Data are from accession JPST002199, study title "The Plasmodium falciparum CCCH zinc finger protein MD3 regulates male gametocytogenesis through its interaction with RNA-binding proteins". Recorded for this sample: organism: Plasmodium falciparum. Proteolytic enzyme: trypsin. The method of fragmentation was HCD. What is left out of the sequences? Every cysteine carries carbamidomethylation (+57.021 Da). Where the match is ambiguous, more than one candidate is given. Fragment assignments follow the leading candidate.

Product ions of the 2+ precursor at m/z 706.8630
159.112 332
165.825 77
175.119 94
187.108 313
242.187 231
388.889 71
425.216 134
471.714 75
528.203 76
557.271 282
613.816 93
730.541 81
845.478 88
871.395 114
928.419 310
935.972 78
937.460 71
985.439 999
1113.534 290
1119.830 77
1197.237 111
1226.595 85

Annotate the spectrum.
175.119	y1 +R
425.216	y3 +SY
871.395	y7
928.419	y8 +G
985.439	y9 +G
1113.534	y10 +K
557.271	y10(2+)
613.816	y11(2+) +L
187.108	b2 +SV
159.112	a2
242.187	LK internal

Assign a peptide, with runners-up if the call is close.
SVLKGGPFSDSYR (confident, 99%)